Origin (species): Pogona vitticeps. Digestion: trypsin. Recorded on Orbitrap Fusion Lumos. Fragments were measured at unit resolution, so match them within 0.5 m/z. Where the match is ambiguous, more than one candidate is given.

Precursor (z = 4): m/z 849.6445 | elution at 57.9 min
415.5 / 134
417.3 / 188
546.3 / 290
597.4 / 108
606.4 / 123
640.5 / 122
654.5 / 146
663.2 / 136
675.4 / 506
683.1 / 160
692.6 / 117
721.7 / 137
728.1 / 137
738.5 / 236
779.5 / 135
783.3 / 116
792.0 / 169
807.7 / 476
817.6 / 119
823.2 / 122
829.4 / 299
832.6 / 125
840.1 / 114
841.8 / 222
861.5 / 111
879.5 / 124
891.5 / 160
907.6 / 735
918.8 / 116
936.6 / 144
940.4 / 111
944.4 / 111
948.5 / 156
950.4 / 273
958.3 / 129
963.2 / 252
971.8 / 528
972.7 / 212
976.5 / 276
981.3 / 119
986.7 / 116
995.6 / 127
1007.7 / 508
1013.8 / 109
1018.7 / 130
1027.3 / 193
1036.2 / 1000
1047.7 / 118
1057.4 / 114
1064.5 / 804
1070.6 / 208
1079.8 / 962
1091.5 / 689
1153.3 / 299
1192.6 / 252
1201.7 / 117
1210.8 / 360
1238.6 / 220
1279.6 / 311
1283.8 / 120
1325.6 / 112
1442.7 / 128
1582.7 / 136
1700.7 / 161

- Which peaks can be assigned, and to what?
  415.5	b7²⁺
417.3	y3
546.3	b9²⁺
640.5	y12²⁺
675.4	b5
738.5	y6
792.0	b14²⁺
807.7	y15²⁺
829.4	b7
907.6	y17²⁺
948.5	a8
950.4	y8
971.8	y18²⁺
976.5	b8
1007.7	y19²⁺ or y9
1036.2	y20²⁺
1064.5	y10
1070.6	y21-H2O²⁺
1079.8	y21²⁺
1091.5	b9
1153.3	y22²⁺
1192.6	y11
1201.7	y23-H2O²⁺
1210.8	y23²⁺
1238.6	b10
1279.6	y12
1325.6	b11
1442.7	y13
1582.7	b14
1700.7	y16

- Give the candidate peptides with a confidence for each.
  FQRENPGFDFSGAEISGNYSKGGPDFSSLER - confident, 99%

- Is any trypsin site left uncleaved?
  2 in total, after R3 and K21.

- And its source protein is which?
  NudC domain-containing protein 2 (NUDCD2, A0A6J0UZ27), residues 127 to 157.

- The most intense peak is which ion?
  m/z 1036.2 corresponds to y20²⁺, i.e. the last 20 residues (GAEISGNYSKGGPDFSSLER), charge 2+.

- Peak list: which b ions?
  b5, b7, b8, b9, b10, b11 and b14.